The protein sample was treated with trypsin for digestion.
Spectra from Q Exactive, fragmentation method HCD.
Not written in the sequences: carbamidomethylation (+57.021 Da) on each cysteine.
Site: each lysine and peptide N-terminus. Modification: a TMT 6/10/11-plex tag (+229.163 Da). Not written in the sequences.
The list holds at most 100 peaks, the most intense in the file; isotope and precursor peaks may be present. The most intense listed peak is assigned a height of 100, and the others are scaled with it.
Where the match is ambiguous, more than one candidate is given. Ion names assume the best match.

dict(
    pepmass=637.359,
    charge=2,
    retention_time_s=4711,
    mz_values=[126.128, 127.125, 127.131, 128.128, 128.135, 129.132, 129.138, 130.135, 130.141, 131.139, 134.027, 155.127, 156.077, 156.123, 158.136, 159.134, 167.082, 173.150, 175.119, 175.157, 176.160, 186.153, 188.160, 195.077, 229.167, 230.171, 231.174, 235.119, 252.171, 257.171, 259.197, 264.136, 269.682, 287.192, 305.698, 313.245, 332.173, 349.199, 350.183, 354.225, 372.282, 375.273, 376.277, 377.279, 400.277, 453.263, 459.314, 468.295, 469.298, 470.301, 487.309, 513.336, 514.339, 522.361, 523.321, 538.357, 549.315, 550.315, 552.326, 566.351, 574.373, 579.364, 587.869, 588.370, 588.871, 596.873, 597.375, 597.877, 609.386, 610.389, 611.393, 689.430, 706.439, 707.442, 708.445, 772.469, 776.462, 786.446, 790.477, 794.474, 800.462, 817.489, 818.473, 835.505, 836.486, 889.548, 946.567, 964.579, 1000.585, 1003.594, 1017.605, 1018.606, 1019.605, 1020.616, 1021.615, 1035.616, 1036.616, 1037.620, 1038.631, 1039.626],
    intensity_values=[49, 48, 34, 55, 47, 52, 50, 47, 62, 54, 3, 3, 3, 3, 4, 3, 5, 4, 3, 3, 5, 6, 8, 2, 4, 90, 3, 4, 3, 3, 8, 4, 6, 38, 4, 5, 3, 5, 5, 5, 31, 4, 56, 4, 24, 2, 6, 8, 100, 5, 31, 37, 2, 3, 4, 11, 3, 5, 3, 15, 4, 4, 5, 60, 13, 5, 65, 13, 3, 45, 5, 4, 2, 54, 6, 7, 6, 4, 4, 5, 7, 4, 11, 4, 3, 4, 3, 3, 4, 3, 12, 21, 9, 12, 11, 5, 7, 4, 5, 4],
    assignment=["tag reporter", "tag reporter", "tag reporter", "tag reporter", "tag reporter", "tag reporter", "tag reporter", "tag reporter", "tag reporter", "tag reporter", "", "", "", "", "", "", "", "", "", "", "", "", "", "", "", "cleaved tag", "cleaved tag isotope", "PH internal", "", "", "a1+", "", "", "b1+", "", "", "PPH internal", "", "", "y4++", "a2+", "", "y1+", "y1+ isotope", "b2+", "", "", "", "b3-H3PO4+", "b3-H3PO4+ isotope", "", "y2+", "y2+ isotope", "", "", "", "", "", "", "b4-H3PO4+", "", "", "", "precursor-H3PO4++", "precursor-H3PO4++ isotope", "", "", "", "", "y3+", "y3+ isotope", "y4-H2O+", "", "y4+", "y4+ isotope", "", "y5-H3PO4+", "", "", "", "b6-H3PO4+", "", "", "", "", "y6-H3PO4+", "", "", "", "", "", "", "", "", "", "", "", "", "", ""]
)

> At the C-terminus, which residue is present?
K, that is, lysine.

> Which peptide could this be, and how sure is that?
* GLS(+79.97)PPHK (99%)

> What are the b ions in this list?
b1 and b2.